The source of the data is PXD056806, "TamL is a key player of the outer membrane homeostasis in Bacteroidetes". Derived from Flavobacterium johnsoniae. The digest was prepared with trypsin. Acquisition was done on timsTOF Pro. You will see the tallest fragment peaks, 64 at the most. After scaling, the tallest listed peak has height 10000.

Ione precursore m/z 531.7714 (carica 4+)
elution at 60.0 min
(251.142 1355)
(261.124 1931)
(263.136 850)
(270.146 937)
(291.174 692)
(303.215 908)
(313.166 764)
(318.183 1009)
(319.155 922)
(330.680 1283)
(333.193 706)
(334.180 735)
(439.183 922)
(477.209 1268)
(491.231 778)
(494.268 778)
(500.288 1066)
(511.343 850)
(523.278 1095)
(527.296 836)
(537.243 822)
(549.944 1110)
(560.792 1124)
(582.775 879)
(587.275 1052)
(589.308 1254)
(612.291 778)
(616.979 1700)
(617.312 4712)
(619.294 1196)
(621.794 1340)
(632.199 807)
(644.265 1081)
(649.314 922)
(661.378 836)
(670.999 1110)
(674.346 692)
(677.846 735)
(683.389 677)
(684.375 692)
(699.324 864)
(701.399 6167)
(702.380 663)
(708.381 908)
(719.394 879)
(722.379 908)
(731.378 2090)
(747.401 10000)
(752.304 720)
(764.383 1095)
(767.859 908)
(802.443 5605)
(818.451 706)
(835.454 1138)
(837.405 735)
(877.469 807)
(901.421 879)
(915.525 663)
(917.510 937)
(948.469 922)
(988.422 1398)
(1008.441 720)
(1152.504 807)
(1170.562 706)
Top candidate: LYSILHDYDSGISEVEKR
Conf.: high, 90%
Formula: C94H146N24O32 | Calculated monoisotopic mass: 2123.0535 Da | Explained intensity: 20% | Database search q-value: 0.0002 | Protein: Uncharacterized protein (Fjoh_3455, A5FE98) | Location: 135-152 | Organism: Flavobacterium johnsoniae
Annotation:
(251.142 1355) [unassigned]
(261.124 1931) [unassigned]
(263.136 850) [unassigned]
(270.146 937) [unassigned]
(291.174 692) [unassigned]
(303.215 908) [y2]
(313.166 764) [unassigned]
(318.183 1009) [unassigned]
(319.155 922) [unassigned]
(330.680 1283) [unassigned]
(333.193 706) [unassigned]
(334.180 735) [unassigned]
(439.183 922) [unassigned]
(477.209 1268) [unassigned]
(491.231 778) [unassigned]
(494.268 778) [y9-NH3++]
(500.288 1066) [unassigned]
(511.343 850) [unassigned]
(523.278 1095) [unassigned]
(527.296 836) [unassigned]
(537.243 822) [unassigned]
(549.944 1110) [y14+++]
(560.792 1124) [unassigned]
(582.775 879) [unassigned]
(587.275 1052) [unassigned]
(589.308 1254) [unassigned]
(612.291 778) [unassigned]
(616.979 1700) [unassigned]
(617.312 4712) [unassigned]
(619.294 1196) [unassigned]
(621.794 1340) [unassigned]
(632.199 807) [unassigned]
(644.265 1081) [unassigned]
(649.314 922) [unassigned]
(661.378 836) [unassigned]
(670.999 1110) [y17+++]
(674.346 692) [unassigned]
(677.846 735) [unassigned]
(683.389 677) [unassigned]
(684.375 692) [unassigned]
(699.324 864) [y12++]
(701.399 6167) [unassigned]
(702.380 663) [unassigned]
(708.381 908) [unassigned]
(719.394 879) [unassigned]
(722.379 908) [unassigned]
(731.378 2090) [unassigned]
(747.401 10000) [y6]
(752.304 720) [unassigned]
(764.383 1095) [unassigned]
(767.859 908) [y13++]
(802.443 5605) [unassigned]
(818.451 706) [unassigned]
(835.454 1138) [unassigned]
(837.405 735) [unassigned]
(877.469 807) [unassigned]
(901.421 879) [unassigned]
(915.525 663) [unassigned]
(917.510 937) [y8]
(948.469 922) [unassigned]
(988.422 1398) [unassigned]
(1008.441 720) [unassigned]
(1152.504 807) [unassigned]
(1170.562 706) [unassigned]